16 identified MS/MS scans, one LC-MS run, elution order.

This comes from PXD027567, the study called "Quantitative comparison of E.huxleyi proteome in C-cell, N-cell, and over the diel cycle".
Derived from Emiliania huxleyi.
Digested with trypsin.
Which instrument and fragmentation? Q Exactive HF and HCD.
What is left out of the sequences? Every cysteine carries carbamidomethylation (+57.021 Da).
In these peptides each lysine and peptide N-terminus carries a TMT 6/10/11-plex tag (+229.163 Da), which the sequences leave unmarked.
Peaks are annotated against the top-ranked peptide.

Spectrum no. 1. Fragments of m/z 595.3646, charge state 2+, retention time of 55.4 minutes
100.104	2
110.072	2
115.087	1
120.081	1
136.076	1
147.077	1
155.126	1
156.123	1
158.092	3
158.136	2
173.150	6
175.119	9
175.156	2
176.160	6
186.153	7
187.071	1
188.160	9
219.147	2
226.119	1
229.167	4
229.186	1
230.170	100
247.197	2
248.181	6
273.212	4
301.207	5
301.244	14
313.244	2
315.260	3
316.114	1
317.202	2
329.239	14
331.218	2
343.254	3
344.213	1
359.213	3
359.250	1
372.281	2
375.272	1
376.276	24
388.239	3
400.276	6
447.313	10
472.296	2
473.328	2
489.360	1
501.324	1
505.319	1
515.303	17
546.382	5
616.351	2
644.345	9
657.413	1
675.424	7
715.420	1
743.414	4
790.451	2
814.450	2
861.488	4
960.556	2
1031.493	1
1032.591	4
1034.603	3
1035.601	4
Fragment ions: 376.276 is y1, 447.313 is y2, 546.382 is y3, 675.424 is y4, 790.451 is y5, 861.488 is y6, 329.239 is b1, 400.276 is b2, 515.303 is b3, 644.345 is b4, 743.414 is b5, 814.450 is b6, 359.250 is y1-NH3, 657.413 is y4-H2O, 301.244 is a1, 372.281 is a2, 616.351 is a4, 715.420 is a5, 316.114 is int ADE, 230.170 is tag ion
Match: VADEVAK - 0.99
Calculated mass: 1188.7120 Da
Mass error: +2.2 ppm
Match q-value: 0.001
Precursor neutral mass: 1188.715 Da

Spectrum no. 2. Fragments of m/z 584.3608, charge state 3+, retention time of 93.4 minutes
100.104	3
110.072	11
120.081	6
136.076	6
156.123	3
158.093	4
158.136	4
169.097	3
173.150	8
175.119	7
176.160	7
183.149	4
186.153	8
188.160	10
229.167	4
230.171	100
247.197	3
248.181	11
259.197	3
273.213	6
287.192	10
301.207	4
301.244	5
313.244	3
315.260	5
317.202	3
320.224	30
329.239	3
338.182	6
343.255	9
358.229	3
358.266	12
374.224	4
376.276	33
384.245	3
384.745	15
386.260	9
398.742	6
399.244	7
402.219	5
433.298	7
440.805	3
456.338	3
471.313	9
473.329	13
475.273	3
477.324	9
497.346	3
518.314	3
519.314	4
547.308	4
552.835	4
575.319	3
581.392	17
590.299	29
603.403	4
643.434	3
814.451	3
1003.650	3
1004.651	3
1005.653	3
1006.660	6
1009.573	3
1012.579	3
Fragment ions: 376.276 is y1, 440.805 is y3++, 497.346 is y4++, 581.392 is y6++, 287.192 is b1, 374.224 is b2, 475.273 is b3, 590.299 is b4, 358.266 is y1-H2O, 259.197 is a1, 120.081 is Imm-F, 230.171 is tag ion
Match: GSTDPALFKK - 0.99
Calculated mass: 1750.0598 Da
Mass error: +0.5 ppm
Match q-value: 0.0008
Precursor neutral mass: 1750.061 Da

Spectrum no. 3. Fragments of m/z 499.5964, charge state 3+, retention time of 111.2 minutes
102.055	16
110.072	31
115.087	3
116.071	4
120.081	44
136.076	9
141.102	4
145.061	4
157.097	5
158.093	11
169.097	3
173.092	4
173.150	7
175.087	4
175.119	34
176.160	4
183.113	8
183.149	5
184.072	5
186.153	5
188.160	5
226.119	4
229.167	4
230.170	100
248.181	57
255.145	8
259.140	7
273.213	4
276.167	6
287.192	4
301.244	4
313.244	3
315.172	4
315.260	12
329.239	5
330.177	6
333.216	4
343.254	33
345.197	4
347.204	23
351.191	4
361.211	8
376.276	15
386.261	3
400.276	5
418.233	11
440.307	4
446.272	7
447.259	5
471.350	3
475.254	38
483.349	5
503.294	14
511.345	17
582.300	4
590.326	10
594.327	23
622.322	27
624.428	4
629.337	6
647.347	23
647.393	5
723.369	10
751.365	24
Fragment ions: 175.119 is y1, 276.167 is y2, 347.204 is y3, 446.272 is y4, 503.294 is y5, 590.326 is y6, 647.347 is y7, 361.211 is b1, 418.233 is b2, 475.254 is b3, 622.322 is b4, 751.365 is b5, 158.093 is y1-NH3, 259.140 is y2-NH3, 330.177 is y3-NH3, 629.337 is y7-H2O, 315.172 is y7-H2O++, 333.216 is a1, 447.259 is a3, 594.327 is a4, 723.369 is a5, 102.055 is Imm-E, 120.081 is Imm-F, 230.170 is tag ion
Match: MGGFEVGSGVATR - 0.99
Calculated mass: 1495.7656 Da
Mass error: +1.2 ppm
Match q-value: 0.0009
Precursor neutral mass: 1495.767 Da

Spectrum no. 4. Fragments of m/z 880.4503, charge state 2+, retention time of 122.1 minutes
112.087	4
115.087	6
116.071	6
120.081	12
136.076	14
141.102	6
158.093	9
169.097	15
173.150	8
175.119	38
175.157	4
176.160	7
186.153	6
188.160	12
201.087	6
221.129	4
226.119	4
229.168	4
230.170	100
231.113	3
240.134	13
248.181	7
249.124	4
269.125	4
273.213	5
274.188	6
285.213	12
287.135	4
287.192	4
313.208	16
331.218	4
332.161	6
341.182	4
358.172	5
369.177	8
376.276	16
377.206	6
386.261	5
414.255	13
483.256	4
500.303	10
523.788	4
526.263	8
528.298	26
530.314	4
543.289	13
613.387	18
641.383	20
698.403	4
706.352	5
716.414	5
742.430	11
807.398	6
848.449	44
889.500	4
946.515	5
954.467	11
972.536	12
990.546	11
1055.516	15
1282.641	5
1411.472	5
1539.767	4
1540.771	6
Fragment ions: 175.119 is y1, 543.289 is y5, 706.352 is y6, 807.398 is y7, 954.467 is y8, 1055.516 is y9, 1282.641 is y11, 377.206 is b1, 158.093 is y1-NH3, 287.135 is y2-NH3, 358.172 is y3-NH3, 526.263 is y5-NH3, 414.255 is b2-CH4SO, 528.298 is b3-CH4SO, 641.383 is b4-CH4SO, 742.430 is b5-CH4SO, 889.500 is b6-CH4SO, 990.546 is b7-CH4SO, 848.449 is parent-CH4SO++, 240.134 is int PAA, 332.161 is int YPA, 369.177 is int PAAE, 112.087 is Imm-R-NH3, 120.081 is Imm-F, 136.076 is Imm-Y, 230.170 is tag ion
Match: M(ox)TNITFTYPAAER - 0.99
Calculated mass: 1758.8814 Da
Mass error: +2.7 ppm
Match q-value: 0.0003
Precursor neutral mass: 1758.886 Da

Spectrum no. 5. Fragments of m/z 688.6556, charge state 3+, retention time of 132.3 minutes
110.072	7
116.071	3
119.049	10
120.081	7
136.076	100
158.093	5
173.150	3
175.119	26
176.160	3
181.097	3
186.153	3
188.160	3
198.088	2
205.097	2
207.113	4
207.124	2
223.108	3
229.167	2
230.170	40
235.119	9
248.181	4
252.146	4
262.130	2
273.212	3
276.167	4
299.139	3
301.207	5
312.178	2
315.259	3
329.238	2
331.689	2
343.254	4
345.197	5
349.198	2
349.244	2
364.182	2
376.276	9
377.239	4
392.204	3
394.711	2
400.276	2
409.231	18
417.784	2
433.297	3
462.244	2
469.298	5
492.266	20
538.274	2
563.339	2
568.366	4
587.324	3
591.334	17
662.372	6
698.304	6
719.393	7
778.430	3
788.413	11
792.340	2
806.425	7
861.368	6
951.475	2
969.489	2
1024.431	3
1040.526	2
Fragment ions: 175.119 is y1, 312.178 is y2, 409.231 is y3, 538.274 is y4, 698.304 is y5, 861.368 is y6, 1024.431 is y7, 377.239 is b1, 492.266 is b2, 591.334 is b3, 662.372 is b4, 719.393 is b5, 806.425 is b6, 969.489 is b7, 1040.526 is b8, 158.093 is y1-NH3, 392.204 is y3-NH3, 788.413 is b6-H2O, 951.475 is b7-H2O, 349.244 is a1, 563.339 is a3, 778.430 is a6, 207.124 is int PH-CO, 235.119 is int PH, 110.072 is Imm-H, 120.081 is Imm-F, 136.076 is Imm-Y, 230.170 is tag ion
Match: FDVAGSYAYYCEPHR - 0.99
Calculated mass: 2062.9410 Da
Mass error: +1.9 ppm
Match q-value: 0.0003
Precursor neutral mass: 2062.945 Da

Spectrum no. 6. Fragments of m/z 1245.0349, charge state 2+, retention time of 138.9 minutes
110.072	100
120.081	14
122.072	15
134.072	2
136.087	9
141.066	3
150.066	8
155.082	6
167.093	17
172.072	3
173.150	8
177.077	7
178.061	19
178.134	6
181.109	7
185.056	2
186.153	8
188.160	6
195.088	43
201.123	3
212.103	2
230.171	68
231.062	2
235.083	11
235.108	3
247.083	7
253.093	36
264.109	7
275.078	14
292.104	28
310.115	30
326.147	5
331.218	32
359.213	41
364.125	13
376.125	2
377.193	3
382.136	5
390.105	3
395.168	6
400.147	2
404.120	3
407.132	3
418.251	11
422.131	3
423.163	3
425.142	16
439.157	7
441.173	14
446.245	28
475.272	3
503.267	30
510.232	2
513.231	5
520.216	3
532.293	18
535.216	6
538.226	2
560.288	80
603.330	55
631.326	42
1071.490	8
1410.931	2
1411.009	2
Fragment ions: 513.231 is y4, 359.213 is b1, 446.245 is b2, 503.267 is b3, 560.288 is b4, 631.326 is b5, 1071.490 is b11, 331.218 is a1, 418.251 is a2, 475.272 is a3, 532.293 is a4, 603.330 is a5, 155.082 is int PG, 167.093 is int GH-CO, 172.072 is int GGG, 195.088 is int GH, 212.103 is int PGG, 231.062 is int DD, 253.093 is int HD, 310.115 is int DGH, 326.147 is int PGGGG, 364.125 is int HDE-H2O, 382.136 is int HDE, 425.142 is int DGHD, 439.157 is int GHDE, 441.173 is int PGGGGD, 110.072 is Imm-H, 120.081 is Imm-F, 230.171 is tag ion
Match: ESGGAPGGGGDFGADDDLDGHDEL - 0.90
Calculated mass: 2488.0465 Da
Mass error: +3.5 ppm
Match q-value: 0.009
Precursor neutral mass: 2488.055 Da

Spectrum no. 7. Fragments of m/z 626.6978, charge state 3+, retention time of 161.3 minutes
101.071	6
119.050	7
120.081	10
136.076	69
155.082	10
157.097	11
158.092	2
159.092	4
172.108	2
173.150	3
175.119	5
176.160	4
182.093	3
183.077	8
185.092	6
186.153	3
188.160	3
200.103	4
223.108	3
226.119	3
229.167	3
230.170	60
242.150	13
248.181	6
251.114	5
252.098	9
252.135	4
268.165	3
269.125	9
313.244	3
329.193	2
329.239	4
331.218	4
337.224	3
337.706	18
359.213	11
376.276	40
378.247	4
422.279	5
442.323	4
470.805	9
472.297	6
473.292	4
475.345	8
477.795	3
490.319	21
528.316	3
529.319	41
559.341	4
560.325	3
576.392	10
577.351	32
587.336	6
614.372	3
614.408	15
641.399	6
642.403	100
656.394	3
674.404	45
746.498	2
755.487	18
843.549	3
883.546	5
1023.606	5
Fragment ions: 376.276 is y1, 490.319 is y2, 577.351 is y3, 674.404 is y4, 337.706 is y4++, 359.213 is b1, 472.297 is b2, 529.319 is b3, 642.403 is b4, 755.487 is b5, 883.546 is b6, 473.292 is y2-NH3, 559.341 is y3-H2O, 560.325 is y3-NH3, 656.394 is y4-H2O, 329.193 is y4-NH3++, 1023.606 is b8-H2O, 331.218 is a1, 614.408 is a4, 157.097 is int PS-CO, 172.108 is int QA-CO, 185.092 is int PS, 200.103 is int QA, 242.150 is int LQ, 101.071 is Imm-Q, 136.076 is Imm-Y, 230.170 is tag ion
Match: ELGLLQASYPSNK - 0.99
Calculated mass: 1877.0664 Da
Mass error: +2.7 ppm
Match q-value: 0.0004
Precursor neutral mass: 1877.072 Da

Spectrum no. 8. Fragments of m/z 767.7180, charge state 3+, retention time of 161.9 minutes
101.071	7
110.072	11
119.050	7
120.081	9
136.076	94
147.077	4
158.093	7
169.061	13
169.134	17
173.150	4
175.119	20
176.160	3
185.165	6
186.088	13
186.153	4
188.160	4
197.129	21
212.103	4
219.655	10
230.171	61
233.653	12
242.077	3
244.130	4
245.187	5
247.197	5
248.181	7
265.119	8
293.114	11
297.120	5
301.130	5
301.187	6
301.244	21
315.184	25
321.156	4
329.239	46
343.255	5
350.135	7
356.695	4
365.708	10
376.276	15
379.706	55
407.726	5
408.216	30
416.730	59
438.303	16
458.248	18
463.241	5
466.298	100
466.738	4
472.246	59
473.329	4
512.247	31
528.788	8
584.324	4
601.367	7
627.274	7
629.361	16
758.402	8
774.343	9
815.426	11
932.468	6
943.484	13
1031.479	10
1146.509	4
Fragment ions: 175.119 is y1, 512.247 is y4, 627.274 is y5, 774.343 is y6, 1031.479 is y9, 1146.509 is y10, 329.239 is b1, 466.298 is b2, 233.653 is b2++, 629.361 is b3, 315.184 is b3++, 758.402 is b4, 379.706 is b4++, 815.426 is b5, 408.216 is b5++, 943.484 is b6, 472.246 is b6++, 528.788 is b7++, 158.093 is y1-NH3, 321.156 is y2-NH3, 463.241 is b6-H2O++, 301.244 is a1, 438.303 is a2, 601.367 is a3, 186.088 is int GQ, 265.119 is int YE-CO, 293.114 is int YE, 301.130 is int HY, 350.135 is int YEG, 101.071 is Imm-Q, 110.072 is Imm-H, 120.081 is Imm-F, 136.076 is Imm-Y, 230.171 is tag ion
Match: VHYEGQLVDGSIFDSSYR - 0.99
Calculated mass: 2300.1276 Da
Mass error: +2.0 ppm
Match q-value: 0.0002
Precursor neutral mass: 2300.132 Da

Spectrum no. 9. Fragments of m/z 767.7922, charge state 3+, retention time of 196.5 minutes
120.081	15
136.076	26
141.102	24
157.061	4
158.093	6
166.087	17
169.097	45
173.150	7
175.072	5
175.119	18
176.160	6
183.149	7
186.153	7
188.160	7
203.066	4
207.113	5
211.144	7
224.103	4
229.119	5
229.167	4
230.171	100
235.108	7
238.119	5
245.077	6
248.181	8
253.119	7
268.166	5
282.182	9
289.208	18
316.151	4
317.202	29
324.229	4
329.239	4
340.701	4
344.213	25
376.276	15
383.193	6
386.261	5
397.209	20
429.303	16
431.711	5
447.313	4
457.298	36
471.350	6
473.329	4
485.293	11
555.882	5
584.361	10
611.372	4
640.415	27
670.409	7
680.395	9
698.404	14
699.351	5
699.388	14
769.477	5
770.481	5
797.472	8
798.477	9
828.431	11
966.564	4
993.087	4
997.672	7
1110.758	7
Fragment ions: 175.119 is y1, 640.415 is y6, 997.672 is y7, 1110.758 is y8, 555.882 is y8++, 317.202 is b1, 485.293 is b3, 584.361 is b4, 699.388 is b5, 828.431 is b6, 993.087 is b14++, 158.093 is y1-NH3, 289.208 is a1, 386.261 is a2, 457.298 is a3, 268.166 is int PAV, 324.229 is int PLL, 383.193 is int PAVD, 136.076 is Imm-Y, 230.171 is tag ion
Match: SPAVDEYTVLKPLLAAR - 0.99
Calculated mass: 2300.3510 Da
Mass error: +1.7 ppm
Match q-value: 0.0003
Precursor neutral mass: 2300.355 Da

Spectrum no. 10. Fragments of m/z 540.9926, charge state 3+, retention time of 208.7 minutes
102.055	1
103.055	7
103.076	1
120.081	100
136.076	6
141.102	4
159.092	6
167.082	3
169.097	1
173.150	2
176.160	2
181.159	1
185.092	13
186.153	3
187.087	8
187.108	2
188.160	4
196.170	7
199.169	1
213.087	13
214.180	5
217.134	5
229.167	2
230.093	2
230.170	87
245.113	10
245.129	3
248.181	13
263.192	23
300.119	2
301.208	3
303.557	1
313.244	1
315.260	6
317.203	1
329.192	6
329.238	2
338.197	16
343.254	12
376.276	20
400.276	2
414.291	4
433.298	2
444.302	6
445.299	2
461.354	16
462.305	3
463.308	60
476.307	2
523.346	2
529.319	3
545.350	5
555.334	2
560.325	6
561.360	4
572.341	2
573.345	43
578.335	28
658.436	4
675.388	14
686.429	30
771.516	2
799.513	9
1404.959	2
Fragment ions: 376.276 is y1, 463.308 is y2, 578.335 is y3, 675.388 is y4, 338.197 is y4++, 343.254 is b1, 444.302 is b2, 573.345 is b3, 686.429 is b4, 799.513 is b5, 445.299 is y2-H2O, 560.325 is y3-H2O, 329.192 is y4-H2O++, 555.334 is b3-H2O, 315.260 is a1, 545.350 is a3, 658.436 is a4, 771.516 is a5, 185.092 is int PD-CO, 213.087 is int PD, 217.134 is int FP-CO, 245.129 is int FP, 300.119 is int PDS, 102.055 is Imm-E, 120.081 is Imm-F, 230.170 is tag ion
Match: LTELLFPDSK - 0.99
Calculated mass: 1619.9540 Da
Mass error: +1.2 ppm
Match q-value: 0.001
Precursor neutral mass: 1619.956 Da

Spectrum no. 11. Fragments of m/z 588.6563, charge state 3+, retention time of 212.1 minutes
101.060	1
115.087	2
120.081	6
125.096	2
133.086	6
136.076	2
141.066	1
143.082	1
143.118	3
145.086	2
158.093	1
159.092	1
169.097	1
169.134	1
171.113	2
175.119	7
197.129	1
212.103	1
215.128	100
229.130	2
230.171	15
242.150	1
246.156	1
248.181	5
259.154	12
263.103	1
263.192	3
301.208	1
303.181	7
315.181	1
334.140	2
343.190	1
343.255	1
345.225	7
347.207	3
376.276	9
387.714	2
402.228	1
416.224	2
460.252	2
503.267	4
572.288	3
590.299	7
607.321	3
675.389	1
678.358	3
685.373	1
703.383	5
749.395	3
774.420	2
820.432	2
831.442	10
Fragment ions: 175.119 is y1, 246.156 is y2, 345.225 is y3, 460.252 is y4, 607.321 is y5, 678.358 is y6, 749.395 is y7, 820.432 is y8, 301.208 is b1, 503.267 is b3, 590.299 is b4, 703.383 is b5, 774.420 is b6, 831.442 is b7, 158.093 is y1-NH3, 229.130 is y2-NH3, 572.288 is b4-H2O, 685.373 is b5-H2O, 675.389 is a5, 242.150 is int LAG, 334.140 is int AFD, 120.081 is Imm-F, 230.171 is tag ion
Match: ASDSLAGLAAAFDVAR - 0.99
Calculated mass: 1762.9417 Da
Mass error: +3.1 ppm
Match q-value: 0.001
Precursor neutral mass: 1762.947 Da

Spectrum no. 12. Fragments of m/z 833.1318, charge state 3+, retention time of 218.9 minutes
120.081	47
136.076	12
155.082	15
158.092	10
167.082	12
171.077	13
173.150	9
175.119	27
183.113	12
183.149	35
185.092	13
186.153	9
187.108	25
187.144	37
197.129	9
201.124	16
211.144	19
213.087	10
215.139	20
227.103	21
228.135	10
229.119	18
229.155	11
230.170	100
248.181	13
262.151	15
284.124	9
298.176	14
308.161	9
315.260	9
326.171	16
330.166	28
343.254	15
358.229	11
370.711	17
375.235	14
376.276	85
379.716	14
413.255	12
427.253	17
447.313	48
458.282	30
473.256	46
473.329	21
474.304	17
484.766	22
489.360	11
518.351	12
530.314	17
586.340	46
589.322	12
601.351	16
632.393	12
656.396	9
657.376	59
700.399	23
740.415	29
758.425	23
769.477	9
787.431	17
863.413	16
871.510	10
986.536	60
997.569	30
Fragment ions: 175.119 is y1, 262.151 is y2, 375.235 is y3, 474.304 is y4, 700.399 is y6, 787.431 is y7, 997.569 is y9, 358.229 is b1, 473.256 is b2, 586.340 is b3, 657.376 is b4, 758.425 is b5, 871.510 is b6, 986.536 is b7, 158.092 is y1-NH3, 740.415 is b5-H2O, 298.176 is int PLS, 308.161 is int PEV-H2O, 326.171 is int PEV, 330.166 is int TLD, 230.170 is tag ion
Match: QDLATLDVSTLNPLSPEVISR - 0.99
Calculated mass: 2496.3638 Da
Mass error: +3.9 ppm
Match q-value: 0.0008
Precursor neutral mass: 2496.374 Da

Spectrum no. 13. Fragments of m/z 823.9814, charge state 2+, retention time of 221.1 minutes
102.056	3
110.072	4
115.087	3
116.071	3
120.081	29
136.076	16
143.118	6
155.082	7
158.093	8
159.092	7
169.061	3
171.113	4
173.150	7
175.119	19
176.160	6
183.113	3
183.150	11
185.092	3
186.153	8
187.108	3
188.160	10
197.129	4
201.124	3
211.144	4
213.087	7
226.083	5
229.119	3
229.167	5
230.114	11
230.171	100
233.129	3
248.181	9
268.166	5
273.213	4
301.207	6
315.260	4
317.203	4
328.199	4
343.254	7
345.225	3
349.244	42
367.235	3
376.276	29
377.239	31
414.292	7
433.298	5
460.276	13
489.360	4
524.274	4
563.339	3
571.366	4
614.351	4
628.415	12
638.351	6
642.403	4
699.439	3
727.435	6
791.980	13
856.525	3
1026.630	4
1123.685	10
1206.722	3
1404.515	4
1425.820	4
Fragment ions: 175.119 is y1, 345.225 is y3, 628.415 is y6, 856.525 is y8, 1026.630 is y10, 1123.685 is y11, 377.239 is b1, 524.274 is b2, 158.093 is y1-NH3, 328.199 is y3-NH3, 1206.722 is y12-CH4SO, 460.276 is b2-CH4SO, 614.351 is b4-CH4SO, 727.435 is b5-CH4SO, 349.244 is a1, 791.980 is parent-CH4SO++, 268.166 is int PGL, 367.235 is int PGLV, 102.056 is Imm-E, 120.081 is Imm-F, 230.171 is tag ion
Match: FM(ox)PGLVEGLIGIR - 0.99
Calculated mass: 1645.9428 Da
Mass error: +3.3 ppm
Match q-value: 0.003
Precursor neutral mass: 1645.948 Da

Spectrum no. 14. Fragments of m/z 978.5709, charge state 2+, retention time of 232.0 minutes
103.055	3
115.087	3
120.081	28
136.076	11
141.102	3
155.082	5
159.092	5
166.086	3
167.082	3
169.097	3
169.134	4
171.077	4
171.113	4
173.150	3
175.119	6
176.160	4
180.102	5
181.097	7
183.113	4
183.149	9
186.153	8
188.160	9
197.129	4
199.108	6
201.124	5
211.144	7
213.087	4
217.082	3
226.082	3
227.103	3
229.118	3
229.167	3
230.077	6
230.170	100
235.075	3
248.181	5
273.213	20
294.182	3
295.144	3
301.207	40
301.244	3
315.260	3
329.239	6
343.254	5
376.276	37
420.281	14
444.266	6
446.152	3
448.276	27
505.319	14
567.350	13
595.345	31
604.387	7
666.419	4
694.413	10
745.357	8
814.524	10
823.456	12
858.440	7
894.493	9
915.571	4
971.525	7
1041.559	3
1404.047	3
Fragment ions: 376.276 is y1, 505.319 is y2, 604.387 is y3, 814.524 is y5, 915.571 is y6, 301.207 is b1, 448.276 is b2, 595.345 is b3, 694.413 is b4, 823.456 is b5, 894.493 is b6, 1041.559 is b7, 273.213 is a1, 420.281 is a2, 666.419 is a4, 171.113 is int TP-CO, 181.097 is int TP-H2O, 183.149 is int PL-CO, 199.108 is int TP, 201.124 is int VE-CO, 211.144 is int PL, 229.118 is int VE, 295.144 is int FF, 120.081 is Imm-F, 230.170 is tag ion
Match: AFFVEAFTPLVEK - 0.99
Calculated mass: 1955.1174 Da
Mass error: +5.0 ppm
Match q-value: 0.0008
Precursor neutral mass: 1955.127 Da

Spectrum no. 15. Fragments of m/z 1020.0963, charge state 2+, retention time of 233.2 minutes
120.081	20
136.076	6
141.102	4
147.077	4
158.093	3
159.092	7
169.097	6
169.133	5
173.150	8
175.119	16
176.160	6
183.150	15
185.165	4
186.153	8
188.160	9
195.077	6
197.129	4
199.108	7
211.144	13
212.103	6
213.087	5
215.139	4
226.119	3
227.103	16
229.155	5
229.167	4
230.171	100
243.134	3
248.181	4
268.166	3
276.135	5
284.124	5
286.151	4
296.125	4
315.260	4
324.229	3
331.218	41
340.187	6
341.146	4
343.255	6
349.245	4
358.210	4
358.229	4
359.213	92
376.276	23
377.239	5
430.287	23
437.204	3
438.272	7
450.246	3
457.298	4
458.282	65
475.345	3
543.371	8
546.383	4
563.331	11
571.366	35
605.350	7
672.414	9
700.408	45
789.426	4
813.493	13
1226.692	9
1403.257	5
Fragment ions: 175.119 is y1, 450.246 is y3, 563.331 is y4, 789.426 is y6, 1226.692 is y10, 359.213 is b1, 458.282 is b2, 571.366 is b3, 700.408 is b4, 813.493 is b5, 158.093 is y1-NH3, 286.151 is y2-NH3, 331.218 is a1, 430.287 is a2, 543.371 is a3, 672.414 is a4, 183.150 is int LP-CO, 199.108 is int PE-CO, 211.144 is int LP, 212.103 is int NP, 215.139 is int IE-CO, 227.103 is int PE, 243.134 is int IE, 276.135 is int FQ, 324.229 is int LPL, 340.187 is int ELP, 341.146 is int NPE, 438.272 is int PLIN, 120.081 is Imm-F, 230.171 is tag ion
Match: EVIELPLINPELFQR - 0.99
Calculated mass: 2038.1666 Da
Mass error: +5.6 ppm
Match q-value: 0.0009
Precursor neutral mass: 2038.178 Da

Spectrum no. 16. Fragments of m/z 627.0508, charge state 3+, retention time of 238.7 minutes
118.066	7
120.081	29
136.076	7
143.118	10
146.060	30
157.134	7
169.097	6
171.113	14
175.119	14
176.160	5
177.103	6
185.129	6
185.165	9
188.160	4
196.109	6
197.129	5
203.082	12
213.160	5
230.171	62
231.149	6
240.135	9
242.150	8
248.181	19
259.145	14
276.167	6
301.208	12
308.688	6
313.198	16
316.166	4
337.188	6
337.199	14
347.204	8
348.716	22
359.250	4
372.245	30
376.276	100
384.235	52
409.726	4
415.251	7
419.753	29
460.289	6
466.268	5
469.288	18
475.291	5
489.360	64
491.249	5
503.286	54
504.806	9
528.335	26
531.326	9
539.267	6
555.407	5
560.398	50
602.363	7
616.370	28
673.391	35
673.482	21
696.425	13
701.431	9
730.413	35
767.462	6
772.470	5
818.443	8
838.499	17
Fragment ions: 175.119 is y1, 276.167 is y2, 347.204 is y3, 460.289 is y4, 531.326 is y5, 602.363 is y6, 701.431 is y7, 772.470 is y8, 415.251 is b2, 528.335 is b3, 696.425 is b5, 767.462 is b6, 838.499 is b7, 230.171 is tag ion
Match: NALPAAAVAVAVAALATR - 0.90
Calculated mass: 1878.1254 Da
Mass error: +2.8 ppm
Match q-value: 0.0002
Precursor neutral mass: 1878.131 Da